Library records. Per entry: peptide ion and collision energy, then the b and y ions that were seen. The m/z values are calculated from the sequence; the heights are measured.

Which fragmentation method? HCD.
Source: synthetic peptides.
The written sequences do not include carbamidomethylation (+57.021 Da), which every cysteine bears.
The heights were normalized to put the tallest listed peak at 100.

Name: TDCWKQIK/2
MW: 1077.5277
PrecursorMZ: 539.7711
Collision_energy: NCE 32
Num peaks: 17
147.113 51 y1
217.082 31 b2
260.197 20 y2
351.719 2 y5^2
377.113 30 b3
388.255 23 y3
410.176 2 b6^2
431.734 100 y6^2
489.247 59 y7^2
516.350 36 y4
563.192 8 b4
691.287 6 b5
702.430 47 y5
819.345 30 b6
862.460 47 y6
932.429 15 b7
977.487 12 y7

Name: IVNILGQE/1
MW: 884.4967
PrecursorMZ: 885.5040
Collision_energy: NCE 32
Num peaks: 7
213.160 13 b2
276.119 6 y2
327.203 100 b3
440.287 41 b4
446.225 8 y4
553.371 4 b5
610.392 3 b6

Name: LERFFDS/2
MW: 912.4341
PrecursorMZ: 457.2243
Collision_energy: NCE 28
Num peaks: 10
106.050 67 y1
221.077 39 y2
243.134 11 b2
399.235 26 b3
404.703 9 b6^2
546.303 36 b4
671.315 41 y5
693.372 65 b5
800.357 75 y6
808.399 100 b6

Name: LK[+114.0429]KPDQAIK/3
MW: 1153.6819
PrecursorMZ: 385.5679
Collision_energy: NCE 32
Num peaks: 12
147.113 65 y1
260.197 25 y2
331.234 28 y3
336.190 20 y6^2
348.706 4 b5^2
400.237 6 y7^2
459.293 24 y4
521.306 18 y8^2
574.320 22 y5
671.372 100 y6
799.467 12 y7
895.500 7 b7

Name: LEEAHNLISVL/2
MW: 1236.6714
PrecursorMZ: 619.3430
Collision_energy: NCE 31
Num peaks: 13
132.102 31 y1
231.170 32 y2
243.134 18 b2
318.202 9 y3
347.661 9 b6^2
404.203 15 b7^2
504.261 11 b9^2
580.273 13 b5
694.315 52 b6
807.400 100 b7
920.484 48 b8
1007.516 46 b9
1106.584 5 b10

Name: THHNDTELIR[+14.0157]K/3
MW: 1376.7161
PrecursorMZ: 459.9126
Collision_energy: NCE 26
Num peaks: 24
147.113 2 y1
239.114 29 b2
272.202 11 y4^2
303.125 27 b5^2
317.230 2 y2
336.724 2 y5^2
353.649 14 b6^2
376.173 6 b3
387.248 15 y6^2
418.170 16 b7^2
430.314 22 y3
444.761 5 y7^2
474.712 3 b8^2
501.783 12 y8^2
543.398 31 y4
570.312 100 y9^2
605.243 8 b5
616.313 5 b10^2
638.841 3 y10^2
672.440 19 y5
706.290 5 b6
773.488 5 y6
835.333 6 b7
888.515 2 y7

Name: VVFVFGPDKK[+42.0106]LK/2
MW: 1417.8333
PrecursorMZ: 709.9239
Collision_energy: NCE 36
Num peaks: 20
147.113 15 y1
199.144 100 b2
260.197 6 y2
346.213 81 b3
385.742 13 y6^2
414.253 18 y7^2
430.302 29 y3
445.281 8 b4
487.787 40 y8^2
537.321 11 y9^2
558.397 33 y4
610.856 19 y10^2
660.390 2 y11^2
770.477 33 y6
827.499 73 y7
974.567 95 y8
1073.635 28 y9
1159.651 2 b10
1220.704 28 y10
1272.735 2 b11

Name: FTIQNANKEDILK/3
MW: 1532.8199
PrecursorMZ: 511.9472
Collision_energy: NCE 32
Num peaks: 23
147.113 41 y1
187.144 40 y3^2
249.123 35 b2
260.197 28 y2
373.226 2 y6^2
373.281 17 y3
430.248 3 y7^2
465.766 4 y8^2
488.308 12 y4
490.266 2 b4
522.788 21 y9^2
581.280 3 b10^2
586.817 53 y10^2
604.309 2 b5
617.350 17 y5
643.359 100 y11^2
693.883 76 y12^2
745.445 11 y6
859.488 18 y7
930.525 17 y8
1044.568 44 y9
1161.553 3 b10
1172.627 12 y10

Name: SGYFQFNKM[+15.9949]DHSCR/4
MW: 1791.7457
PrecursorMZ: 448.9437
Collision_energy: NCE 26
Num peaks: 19
145.061 30 b2
175.119 7 y1
280.124 10 y4^2
308.124 8 b3
335.150 2 y2
411.155 3 y6^2
422.182 19 y3
446.861 18 y10^3
475.203 16 y7^2
495.884 100 y11^3
532.224 23 y8^2
550.238 74 y12^3
560.250 3 b9^2
569.245 95 y13^3
605.758 72 y9^2
669.788 44 y10^2
674.267 6 y5
743.322 47 y11^2
821.303 3 y6

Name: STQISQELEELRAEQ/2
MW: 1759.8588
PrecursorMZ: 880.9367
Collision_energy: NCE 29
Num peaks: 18
147.076 65 y1
189.087 6 b2
276.119 9 y2
317.146 46 b3
430.230 18 b4
503.257 33 y4
517.262 7 b5
616.341 24 y5
745.384 32 y6
774.363 9 b7
874.427 34 y7
987.511 35 y8
1116.553 51 y9
1244.612 21 y10
1331.644 100 y11
1414.717 9 b12
1444.728 25 y12
1614.797 8 b14

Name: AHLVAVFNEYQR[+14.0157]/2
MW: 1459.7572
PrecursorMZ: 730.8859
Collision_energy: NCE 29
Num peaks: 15
189.135 8 y1
209.103 100 b2
317.193 1 y2
322.187 88 b3
421.256 28 b4
480.257 2 y3
492.293 22 b5
591.361 11 b6
695.367 16 y11^2
723.342 9 y5
870.410 38 y6
969.479 34 y7
1040.516 77 y8
1139.584 77 y9
1252.668 65 y10

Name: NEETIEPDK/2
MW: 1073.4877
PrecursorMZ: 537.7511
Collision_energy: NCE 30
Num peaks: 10
147.113 28 y1
244.093 45 b2
262.140 8 y2
359.193 100 y3
373.135 13 b3
488.235 40 y4
601.319 24 y5
702.367 62 y6
831.409 79 y7
960.452 8 y8

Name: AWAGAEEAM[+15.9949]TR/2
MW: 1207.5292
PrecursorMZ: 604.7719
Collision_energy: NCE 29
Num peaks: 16
175.119 3 y1
258.124 75 b2
276.167 3 y2
329.161 9 b3
386.182 7 b4
412.184 4 y7^2
423.202 4 y3
457.219 3 b5
476.214 3 y9^2
494.239 12 y4
569.253 4 y10^2
623.282 20 y5
752.324 30 y6
823.361 14 y7
880.383 65 y8
951.420 100 y9